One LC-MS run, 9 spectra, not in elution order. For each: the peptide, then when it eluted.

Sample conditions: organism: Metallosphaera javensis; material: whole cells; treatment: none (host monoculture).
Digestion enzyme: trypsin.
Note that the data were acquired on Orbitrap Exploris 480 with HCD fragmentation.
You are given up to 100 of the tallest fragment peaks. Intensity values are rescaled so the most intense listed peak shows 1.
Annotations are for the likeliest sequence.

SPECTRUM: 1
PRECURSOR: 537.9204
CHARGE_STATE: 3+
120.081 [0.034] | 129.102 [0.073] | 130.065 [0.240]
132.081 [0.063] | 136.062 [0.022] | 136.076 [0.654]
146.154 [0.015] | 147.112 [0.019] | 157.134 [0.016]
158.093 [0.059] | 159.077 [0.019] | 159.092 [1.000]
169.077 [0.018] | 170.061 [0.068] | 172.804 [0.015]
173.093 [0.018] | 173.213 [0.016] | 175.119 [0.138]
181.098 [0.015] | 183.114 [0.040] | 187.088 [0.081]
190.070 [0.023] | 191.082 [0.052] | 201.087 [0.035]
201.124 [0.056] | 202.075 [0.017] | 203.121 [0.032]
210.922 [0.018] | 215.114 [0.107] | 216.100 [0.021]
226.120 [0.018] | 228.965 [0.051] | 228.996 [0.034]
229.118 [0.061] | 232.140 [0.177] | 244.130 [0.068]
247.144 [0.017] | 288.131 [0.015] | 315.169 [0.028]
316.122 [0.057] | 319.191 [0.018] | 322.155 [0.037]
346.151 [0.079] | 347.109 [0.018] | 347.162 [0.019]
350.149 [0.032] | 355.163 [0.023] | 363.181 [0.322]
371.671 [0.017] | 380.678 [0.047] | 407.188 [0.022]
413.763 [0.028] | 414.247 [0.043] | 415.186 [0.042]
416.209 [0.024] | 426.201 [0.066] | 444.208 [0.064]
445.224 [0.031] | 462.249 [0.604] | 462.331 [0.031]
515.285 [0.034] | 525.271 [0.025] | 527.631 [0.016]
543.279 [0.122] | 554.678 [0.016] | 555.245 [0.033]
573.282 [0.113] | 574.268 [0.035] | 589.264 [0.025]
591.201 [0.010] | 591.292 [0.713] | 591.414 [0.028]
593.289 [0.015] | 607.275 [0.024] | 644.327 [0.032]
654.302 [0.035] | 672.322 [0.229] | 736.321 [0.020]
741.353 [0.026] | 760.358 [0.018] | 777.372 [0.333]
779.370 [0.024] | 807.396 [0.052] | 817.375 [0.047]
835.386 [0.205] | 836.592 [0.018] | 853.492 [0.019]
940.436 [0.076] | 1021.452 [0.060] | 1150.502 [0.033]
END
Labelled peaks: 136.076 is imm Y, 158.093 is y1-17, 159.092 is imm W, 173.093 is internal AE-28, 175.119 is y1, 201.087 is internal AE, 201.124 is internal EV-28, 215.114 is y2-17, 226.120 is b2-18, 229.118 is internal EV, 232.140 is y2, 244.130 is b2, 315.169 is b3, 322.155 is internal YW-28, 346.151 is y3-17, 350.149 is internal YW, 363.181 is y3, 380.678 is y6-17^2+, 415.186 is internal DAEV, 426.201 is b4-18, 444.208 is b4, 445.224 is y4-17, 462.249 is y4, 515.285 is a5, 525.271 is b5-18, 543.279 is b5, 573.282 is y5-18, 574.268 is y5-17, 591.292 is y5, 644.327 is a6, 672.322 is b6, 777.372 is y6, 817.375 is b7-18, 835.386 is b7, 940.436 is y7, 1150.502 is b9
Candidate: KDAEVEYWEVMGR (confidence 99%)
RT: 46.3 min

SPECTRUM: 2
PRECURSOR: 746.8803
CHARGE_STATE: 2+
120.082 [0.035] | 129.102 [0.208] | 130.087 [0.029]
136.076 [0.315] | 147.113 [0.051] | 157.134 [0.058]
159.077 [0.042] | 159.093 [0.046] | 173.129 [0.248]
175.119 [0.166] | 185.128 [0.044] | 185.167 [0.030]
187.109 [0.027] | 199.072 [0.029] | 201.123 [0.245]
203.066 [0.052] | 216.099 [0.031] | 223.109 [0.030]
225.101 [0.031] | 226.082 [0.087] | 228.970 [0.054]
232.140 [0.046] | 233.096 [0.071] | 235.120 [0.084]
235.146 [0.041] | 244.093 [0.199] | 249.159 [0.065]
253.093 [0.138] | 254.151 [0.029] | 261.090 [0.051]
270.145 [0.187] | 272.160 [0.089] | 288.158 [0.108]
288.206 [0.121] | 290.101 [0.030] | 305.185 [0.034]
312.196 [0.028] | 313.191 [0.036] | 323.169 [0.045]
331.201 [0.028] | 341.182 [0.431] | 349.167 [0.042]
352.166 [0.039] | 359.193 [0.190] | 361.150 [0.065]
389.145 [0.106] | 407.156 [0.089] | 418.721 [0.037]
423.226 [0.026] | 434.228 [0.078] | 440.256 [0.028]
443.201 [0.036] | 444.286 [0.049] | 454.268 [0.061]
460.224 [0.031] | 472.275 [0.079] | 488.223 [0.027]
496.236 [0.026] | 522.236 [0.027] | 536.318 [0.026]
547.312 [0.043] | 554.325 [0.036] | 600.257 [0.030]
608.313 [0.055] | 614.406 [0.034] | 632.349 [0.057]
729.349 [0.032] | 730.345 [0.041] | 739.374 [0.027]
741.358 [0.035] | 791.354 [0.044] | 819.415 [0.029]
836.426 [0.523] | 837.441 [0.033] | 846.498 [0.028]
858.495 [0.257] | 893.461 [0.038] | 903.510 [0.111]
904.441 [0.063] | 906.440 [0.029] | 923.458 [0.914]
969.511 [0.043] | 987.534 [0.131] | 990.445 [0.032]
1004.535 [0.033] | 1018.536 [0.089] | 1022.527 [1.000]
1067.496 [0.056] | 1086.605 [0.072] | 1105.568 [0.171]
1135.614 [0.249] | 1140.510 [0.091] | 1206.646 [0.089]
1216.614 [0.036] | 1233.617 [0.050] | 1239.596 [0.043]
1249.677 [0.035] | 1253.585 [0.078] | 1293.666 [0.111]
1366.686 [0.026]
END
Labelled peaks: 129.102 is y1-18, 130.087 is y1-17, 136.076 is imm Y, 147.113 is y1, 216.099 is a2, 226.082 is b2-18, 244.093 is b2, 288.158 is y3-17, 305.185 is y3, 389.145 is b3-18, 407.156 is b3, 434.228 is y4, 488.223 is b4-18, 547.312 is y5, 858.495 is y8, 969.511 is y9-18, 987.534 is y9, 1086.605 is y10, 1249.677 is y11
Candidate: ENYVEPTLIEASK (confidence 99%)
Apparently also in the isolation window: SLSAIVSPTVNSYR (2+, m/z 747.40): 175.119 is y1, 201.123 is b2, 359.193 is b4, 472.275 is b5, 739.374 is y6, 836.426 is y7, 923.458 is y8, 1022.527 is y9, 1135.614 is y10, 1206.646 is y11
RT: 47.4 min

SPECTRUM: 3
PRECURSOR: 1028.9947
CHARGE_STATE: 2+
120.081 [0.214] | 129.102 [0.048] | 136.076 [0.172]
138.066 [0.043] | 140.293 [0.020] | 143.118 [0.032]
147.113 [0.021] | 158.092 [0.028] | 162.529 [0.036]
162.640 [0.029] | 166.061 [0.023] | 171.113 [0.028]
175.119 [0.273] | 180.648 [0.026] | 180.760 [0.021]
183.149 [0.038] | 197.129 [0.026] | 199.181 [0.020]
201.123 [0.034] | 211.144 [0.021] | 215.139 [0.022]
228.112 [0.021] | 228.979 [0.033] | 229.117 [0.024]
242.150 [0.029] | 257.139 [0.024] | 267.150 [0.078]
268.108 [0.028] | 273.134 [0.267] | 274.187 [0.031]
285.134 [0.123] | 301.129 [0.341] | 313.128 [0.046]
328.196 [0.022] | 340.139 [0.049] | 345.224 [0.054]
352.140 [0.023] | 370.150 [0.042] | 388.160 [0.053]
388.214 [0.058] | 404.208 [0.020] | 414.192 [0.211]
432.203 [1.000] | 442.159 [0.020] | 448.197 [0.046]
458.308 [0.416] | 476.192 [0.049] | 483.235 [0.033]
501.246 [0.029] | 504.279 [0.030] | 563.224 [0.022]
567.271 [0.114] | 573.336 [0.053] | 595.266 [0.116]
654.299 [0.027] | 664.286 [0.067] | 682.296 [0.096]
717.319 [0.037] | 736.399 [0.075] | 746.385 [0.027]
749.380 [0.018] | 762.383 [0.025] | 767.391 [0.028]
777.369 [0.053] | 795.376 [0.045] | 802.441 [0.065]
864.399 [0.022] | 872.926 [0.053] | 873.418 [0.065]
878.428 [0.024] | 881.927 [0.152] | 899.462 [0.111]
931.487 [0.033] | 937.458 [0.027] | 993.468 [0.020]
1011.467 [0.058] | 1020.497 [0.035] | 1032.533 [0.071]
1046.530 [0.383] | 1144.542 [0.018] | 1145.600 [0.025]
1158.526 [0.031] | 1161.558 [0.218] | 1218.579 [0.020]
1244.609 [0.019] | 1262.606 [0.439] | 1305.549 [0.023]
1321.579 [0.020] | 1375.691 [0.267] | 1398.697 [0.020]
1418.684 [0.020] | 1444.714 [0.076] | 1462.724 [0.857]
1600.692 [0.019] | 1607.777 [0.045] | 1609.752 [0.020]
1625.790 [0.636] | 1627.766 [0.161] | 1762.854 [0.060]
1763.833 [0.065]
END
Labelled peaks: 120.081 is imm F, 136.076 is imm Y, 143.118 is internal AV-28, 158.092 is y1-17, 171.113 is internal AV, 175.119 is y1, 197.129 is internal LT-18, 201.123 is internal SL, 215.139 is internal LT, 229.117 is internal DL, 257.139 is internal FH-28, 267.150 is a2, 273.134 is internal HY-28, 274.187 is y2, 285.134 is internal FH, 301.129 is internal HY, 328.196 is y3-17, 345.224 is y3, 370.150 is internal HYS-18, 388.160 is internal HYS, 404.208 is a3, 414.192 is b3-18, 432.203 is b3, 442.159 is internal YYD, 448.197 is internal FHY, 458.308 is y4, 501.246 is internal HYSL, 567.271 is a4, 573.336 is y5, 595.266 is b4, 654.299 is a5, 664.286 is b5-18, 682.296 is b5, 736.399 is y6, 767.391 is a6, 777.369 is b6-18, 795.376 is b6, 872.926 is y14-18^2+, 873.418 is y14-17^2+, 878.428 is b7-18, 881.927 is y14^2+, 899.462 is y7, 1046.530 is y8, 1158.526 is b9, 1161.558 is y9, 1262.606 is y10, 1321.579 is b10, 1375.691 is y11, 1444.714 is y12-18, 1462.724 is y12, 1607.777 is y13-18, 1625.790 is y13, 1762.854 is y14
Candidate: FFHYSLTDFYYDLAVR (confidence 99%)
Apparently also in the isolation window: KGSITQM[+15.9949]PILTMPNDDITHPIPDLTGYITEGQITLDR (4+, m/z 1028.53): 504.279 is y4, 762.383 is b7, 802.441 is y7, 931.487 is y8, 1032.533 is y9
RT: 74.2 min

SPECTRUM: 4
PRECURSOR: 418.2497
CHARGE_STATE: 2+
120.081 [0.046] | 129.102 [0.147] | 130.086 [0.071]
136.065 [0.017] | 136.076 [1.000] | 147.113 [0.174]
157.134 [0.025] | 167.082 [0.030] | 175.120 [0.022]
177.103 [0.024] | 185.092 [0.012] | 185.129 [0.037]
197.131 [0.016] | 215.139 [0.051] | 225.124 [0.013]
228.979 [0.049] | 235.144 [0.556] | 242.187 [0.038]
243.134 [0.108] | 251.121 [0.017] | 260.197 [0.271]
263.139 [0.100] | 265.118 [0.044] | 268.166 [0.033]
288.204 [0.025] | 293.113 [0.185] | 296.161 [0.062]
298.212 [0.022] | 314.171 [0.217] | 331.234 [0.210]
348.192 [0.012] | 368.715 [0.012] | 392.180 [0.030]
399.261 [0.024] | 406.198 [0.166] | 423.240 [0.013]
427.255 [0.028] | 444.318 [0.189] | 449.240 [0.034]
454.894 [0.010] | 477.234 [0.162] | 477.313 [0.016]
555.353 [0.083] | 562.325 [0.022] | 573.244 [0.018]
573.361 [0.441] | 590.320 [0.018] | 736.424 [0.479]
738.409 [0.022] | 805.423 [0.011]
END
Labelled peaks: 129.102 is y1-18, 130.086 is y1-17, 136.076 is imm Y, 147.113 is y1, 157.134 is internal LA-28, 185.129 is internal LA, 215.139 is internal EL-28, 225.124 is internal EL-18, 235.144 is a2, 242.187 is y2-18, 243.134 is internal EL, 260.197 is y2, 263.139 is b2, 265.118 is internal YE-28, 293.113 is internal YE, 296.161 is internal ELA-18, 298.212 is internal LAL, 314.171 is internal ELA, 331.234 is y3, 368.715 is y6^2+, 392.180 is b3, 406.198 is internal YEL, 427.255 is internal ELAL, 444.318 is y4, 477.234 is internal YELA, 555.353 is y5-18, 573.361 is y5, 736.424 is y6
Candidate: VYELALK (confidence 99%)
RT: 36.9 min

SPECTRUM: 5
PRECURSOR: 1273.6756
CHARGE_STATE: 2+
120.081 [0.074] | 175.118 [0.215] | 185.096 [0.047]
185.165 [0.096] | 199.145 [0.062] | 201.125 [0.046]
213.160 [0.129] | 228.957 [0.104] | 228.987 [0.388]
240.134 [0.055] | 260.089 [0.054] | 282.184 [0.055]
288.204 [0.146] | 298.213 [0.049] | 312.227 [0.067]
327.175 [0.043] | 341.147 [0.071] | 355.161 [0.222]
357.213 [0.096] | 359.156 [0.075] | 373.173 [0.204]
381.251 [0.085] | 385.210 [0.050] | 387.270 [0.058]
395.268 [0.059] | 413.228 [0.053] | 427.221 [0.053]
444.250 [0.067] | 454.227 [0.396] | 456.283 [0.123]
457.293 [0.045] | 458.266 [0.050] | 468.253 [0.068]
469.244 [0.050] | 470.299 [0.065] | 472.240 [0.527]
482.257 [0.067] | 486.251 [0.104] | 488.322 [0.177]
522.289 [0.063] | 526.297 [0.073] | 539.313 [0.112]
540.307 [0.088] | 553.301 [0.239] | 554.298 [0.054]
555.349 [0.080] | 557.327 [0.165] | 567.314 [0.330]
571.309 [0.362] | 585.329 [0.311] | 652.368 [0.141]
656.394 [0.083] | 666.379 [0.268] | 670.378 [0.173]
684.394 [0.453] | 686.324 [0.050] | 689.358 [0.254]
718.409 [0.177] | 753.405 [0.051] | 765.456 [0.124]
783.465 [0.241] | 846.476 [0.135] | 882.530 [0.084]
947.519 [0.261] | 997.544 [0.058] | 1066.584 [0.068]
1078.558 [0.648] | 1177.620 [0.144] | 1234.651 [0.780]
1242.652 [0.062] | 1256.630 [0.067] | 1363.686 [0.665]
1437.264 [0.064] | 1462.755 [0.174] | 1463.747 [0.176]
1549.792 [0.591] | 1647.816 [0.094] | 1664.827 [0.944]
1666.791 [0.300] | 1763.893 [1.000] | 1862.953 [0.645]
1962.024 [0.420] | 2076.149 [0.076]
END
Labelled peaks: 175.118 is y1, 185.165 is a2, 199.145 is internal VV, 201.125 is internal SI, 213.160 is b2, 260.089 is internal DGS, 288.204 is y2, 298.213 is internal VVV, 312.227 is internal IVV, 341.147 is internal QTE-18, 357.213 is a4, 359.156 is internal QTE, 373.173 is internal LDGS, 385.210 is b4, 387.270 is y3, 444.250 is a5, 454.227 is b5-18, 472.240 is b5, 488.322 is y4, 557.327 is a6, 567.314 is b6-18, 585.329 is b6, 666.379 is b7-18, 684.394 is b7, 718.409 is y6, 765.456 is b8-18, 783.465 is b8, 846.476 is y7, 882.530 is b9, 947.519 is y8, 997.544 is b10, 1066.584 is b11-18, 1078.558 is y9, 1177.620 is y10, 1234.651 is y11, 1363.686 is y12, 1462.755 is y13, 1463.747 is y13 isotope, 1549.792 is y14, 1647.816 is y15-17, 1664.827 is y15, 1763.893 is y16, 1862.953 is y17, 1962.024 is y18
Candidate: VLDGSIVVVDSVEGVMTQTETVLR (confidence 99%)
RT: 85.2 min

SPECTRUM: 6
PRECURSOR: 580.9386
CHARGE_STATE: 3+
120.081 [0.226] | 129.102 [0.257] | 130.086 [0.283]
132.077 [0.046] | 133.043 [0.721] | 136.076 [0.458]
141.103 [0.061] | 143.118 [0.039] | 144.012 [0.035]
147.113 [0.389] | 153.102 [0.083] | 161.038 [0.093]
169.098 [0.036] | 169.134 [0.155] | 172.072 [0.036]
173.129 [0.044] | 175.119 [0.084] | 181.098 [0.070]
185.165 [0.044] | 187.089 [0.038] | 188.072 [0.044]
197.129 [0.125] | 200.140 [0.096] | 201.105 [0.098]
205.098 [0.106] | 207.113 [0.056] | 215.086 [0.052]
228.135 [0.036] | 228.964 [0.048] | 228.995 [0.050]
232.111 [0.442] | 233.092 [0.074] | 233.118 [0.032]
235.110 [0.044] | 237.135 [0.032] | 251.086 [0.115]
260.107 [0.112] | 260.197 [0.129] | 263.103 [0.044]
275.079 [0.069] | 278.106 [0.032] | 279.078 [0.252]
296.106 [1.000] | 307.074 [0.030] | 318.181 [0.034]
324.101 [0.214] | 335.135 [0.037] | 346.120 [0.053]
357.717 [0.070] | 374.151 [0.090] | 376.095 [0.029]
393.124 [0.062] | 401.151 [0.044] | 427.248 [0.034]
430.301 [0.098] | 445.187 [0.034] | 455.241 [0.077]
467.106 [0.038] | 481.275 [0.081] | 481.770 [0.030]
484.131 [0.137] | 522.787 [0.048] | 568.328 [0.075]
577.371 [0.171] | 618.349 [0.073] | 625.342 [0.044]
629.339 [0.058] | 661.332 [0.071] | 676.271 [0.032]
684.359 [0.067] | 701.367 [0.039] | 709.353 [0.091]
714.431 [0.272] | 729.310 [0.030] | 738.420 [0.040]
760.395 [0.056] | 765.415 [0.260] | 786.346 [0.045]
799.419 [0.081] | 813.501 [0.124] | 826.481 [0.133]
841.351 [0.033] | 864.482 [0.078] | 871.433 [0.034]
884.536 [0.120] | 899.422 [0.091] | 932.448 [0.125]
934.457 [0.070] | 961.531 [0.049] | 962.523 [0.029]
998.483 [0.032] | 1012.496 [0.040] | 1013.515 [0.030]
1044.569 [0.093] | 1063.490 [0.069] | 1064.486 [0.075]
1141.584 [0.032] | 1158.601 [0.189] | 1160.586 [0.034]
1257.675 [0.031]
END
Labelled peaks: 120.081 is imm F, 129.102 is y1-18, 130.086 is y1-17, 133.043 is a1, 136.076 is imm Y, 147.113 is y1, 205.098 is internal FG, 232.111 is internal C[+57.0215]V-28, 237.135 is internal VH, 260.107 is internal C[+57.0215]V, 260.197 is y2, 275.079 is internal NC[+57.0215], 296.106 is a2, 318.181 is internal FGL, 324.101 is b2, 346.120 is internal NC[+57.0215]A, 357.717 is y6^2+, 374.151 is internal C[+57.0215]VN, 430.301 is y4, 445.187 is internal VNC[+57.0215]A, 455.241 is internal AVHF, 484.131 is b3, 522.787 is y9^2+, 577.371 is y5, 629.339 is y11^2+, 709.353 is y12^2+, 714.431 is y6, 813.501 is y7, 884.536 is y8, 1044.569 is y9, 1141.584 is y10-17, 1158.601 is y10, 1257.675 is y11
Candidate: C[+57.0215]YC[+57.0215]VNC[+57.0215]AVHFGLIK (confidence 99%)
RT: 47.1 min

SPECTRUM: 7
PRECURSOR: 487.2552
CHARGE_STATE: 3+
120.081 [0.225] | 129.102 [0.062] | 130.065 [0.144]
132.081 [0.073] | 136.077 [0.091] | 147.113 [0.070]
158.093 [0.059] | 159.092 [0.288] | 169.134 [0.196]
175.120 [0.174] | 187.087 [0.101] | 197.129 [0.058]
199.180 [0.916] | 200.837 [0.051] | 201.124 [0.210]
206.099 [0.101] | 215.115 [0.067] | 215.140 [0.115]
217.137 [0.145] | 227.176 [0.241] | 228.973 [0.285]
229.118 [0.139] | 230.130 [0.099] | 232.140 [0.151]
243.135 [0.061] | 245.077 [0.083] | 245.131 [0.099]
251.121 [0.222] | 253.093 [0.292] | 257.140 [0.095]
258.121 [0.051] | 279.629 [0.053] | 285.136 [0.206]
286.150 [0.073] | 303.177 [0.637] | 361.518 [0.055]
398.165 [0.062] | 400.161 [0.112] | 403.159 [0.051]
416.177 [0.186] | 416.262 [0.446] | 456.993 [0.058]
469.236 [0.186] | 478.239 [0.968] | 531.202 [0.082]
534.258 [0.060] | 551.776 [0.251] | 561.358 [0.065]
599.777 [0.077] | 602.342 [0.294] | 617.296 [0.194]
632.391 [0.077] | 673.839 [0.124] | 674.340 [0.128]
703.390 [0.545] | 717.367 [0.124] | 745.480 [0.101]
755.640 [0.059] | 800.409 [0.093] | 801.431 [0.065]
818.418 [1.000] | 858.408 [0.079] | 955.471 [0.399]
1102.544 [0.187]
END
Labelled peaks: 120.081 is imm F, 158.093 is y1-17, 159.092 is imm W, 175.120 is y1, 199.180 is a2, 215.115 is y2-17, 217.137 is internal LM-28, 227.176 is b2, 232.140 is y2, 245.131 is internal LM, 253.093 is internal HD, 257.140 is internal FH-28, 285.136 is internal FH, 286.150 is y3-17, 303.177 is y3, 400.161 is internal FHD, 403.159 is internal DTW, 416.177 is internal MFH, 416.262 is y4, 469.236 is y8-18^2+, 478.239 is y8^2+, 531.202 is internal MFHD, 551.776 is y9^2+, 602.342 is y5, 617.296 is y10^2+, 673.839 is y11^2+, 674.340 is y11^2+ isotope, 703.390 is y6, 800.409 is y7-18, 818.418 is y7, 955.471 is y8, 1102.544 is y9
Candidate: LLMFHDTWIAGR (confidence 99%)
RT: 55.1 min

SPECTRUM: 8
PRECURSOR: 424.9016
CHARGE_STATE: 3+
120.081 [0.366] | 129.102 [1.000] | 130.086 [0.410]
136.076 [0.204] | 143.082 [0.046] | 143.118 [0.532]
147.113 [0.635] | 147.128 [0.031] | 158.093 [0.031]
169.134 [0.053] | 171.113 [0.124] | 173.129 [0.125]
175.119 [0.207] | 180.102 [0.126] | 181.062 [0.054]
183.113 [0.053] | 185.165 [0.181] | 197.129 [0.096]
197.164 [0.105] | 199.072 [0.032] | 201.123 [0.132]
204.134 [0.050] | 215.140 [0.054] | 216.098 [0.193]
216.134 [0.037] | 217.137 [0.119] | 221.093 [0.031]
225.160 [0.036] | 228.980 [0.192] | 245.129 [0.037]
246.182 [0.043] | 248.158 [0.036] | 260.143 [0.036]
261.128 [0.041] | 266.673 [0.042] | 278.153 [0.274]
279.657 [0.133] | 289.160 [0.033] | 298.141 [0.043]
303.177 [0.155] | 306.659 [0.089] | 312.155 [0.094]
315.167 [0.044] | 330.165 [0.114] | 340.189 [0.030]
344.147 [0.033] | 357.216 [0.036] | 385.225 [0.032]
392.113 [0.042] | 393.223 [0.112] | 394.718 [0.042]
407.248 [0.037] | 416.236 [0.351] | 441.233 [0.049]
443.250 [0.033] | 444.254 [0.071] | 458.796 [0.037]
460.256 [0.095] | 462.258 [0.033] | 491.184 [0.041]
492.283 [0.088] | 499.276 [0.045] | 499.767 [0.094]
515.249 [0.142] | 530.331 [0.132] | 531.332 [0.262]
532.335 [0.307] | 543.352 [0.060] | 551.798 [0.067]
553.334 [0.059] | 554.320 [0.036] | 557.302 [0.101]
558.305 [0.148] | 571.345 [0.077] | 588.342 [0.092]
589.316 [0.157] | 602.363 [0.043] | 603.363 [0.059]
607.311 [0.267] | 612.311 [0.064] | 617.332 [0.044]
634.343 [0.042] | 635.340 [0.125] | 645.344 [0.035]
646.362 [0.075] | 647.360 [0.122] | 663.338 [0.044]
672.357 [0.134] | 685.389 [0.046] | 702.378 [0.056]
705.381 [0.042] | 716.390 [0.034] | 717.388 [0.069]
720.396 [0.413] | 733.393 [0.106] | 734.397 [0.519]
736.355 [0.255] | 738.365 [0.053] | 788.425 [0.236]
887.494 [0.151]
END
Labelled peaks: 129.102 is y1-18, 130.086 is y1-17, 143.118 is a2, 147.113 is y1, 171.113 is b2, 315.167 is internal VSQ, 394.718 is y7^2+, 444.254 is y8^2+, 499.276 is y9-18^2+, 499.767 is y9-17^2+, 551.798 is y10^2+, 588.342 is y5, 717.388 is y6, 788.425 is y7, 887.494 is y8
Candidate: AVSQVAELRGDK (confidence 99%)
RT: 22.4 min

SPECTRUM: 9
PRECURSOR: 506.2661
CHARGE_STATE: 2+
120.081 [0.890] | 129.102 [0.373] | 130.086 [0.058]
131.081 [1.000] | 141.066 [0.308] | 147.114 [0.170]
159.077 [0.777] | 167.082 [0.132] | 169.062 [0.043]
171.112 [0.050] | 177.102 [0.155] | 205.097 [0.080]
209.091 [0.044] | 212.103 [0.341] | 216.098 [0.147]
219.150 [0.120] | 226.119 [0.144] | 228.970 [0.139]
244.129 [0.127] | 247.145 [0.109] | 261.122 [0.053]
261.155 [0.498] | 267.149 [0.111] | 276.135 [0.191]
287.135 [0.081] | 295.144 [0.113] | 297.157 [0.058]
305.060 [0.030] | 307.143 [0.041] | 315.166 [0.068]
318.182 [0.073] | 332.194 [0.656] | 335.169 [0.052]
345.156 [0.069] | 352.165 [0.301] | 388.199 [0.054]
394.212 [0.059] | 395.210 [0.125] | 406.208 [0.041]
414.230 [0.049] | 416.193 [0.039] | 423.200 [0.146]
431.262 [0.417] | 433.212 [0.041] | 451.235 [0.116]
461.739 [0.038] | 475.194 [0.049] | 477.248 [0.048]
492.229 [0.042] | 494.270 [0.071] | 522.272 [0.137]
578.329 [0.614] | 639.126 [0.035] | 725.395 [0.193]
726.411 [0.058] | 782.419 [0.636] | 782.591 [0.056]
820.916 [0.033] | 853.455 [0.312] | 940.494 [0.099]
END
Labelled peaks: 120.081 is imm F, 129.102 is y1-18, 130.086 is y1-17, 131.081 is a2, 141.066 is b2-18, 147.114 is y1, 159.077 is b2, 171.112 is internal VA, 177.102 is internal GF-28, 205.097 is internal GF, 212.103 is b3-18, 216.098 is internal SAG, 219.150 is internal FV-28, 244.129 is y2-17, 247.145 is internal FV, 261.155 is y2, 267.149 is internal FF-28, 276.135 is internal AGF, 287.135 is b4, 295.144 is internal FF, 315.166 is y3-17, 318.182 is internal FVA, 332.194 is y3, 352.165 is internal GFF, 394.212 is internal FFV, 414.230 is y4-17, 416.193 is b5-18, 423.200 is internal AGFF, 431.262 is y4, 451.235 is internal GFFV, 461.739 is y9-18^2+, 578.329 is y5, 725.395 is y6, 782.419 is y7, 853.455 is y8, 940.494 is y9
Candidate: ASAGFFVANK (confidence 99%)
RT: 33.1 min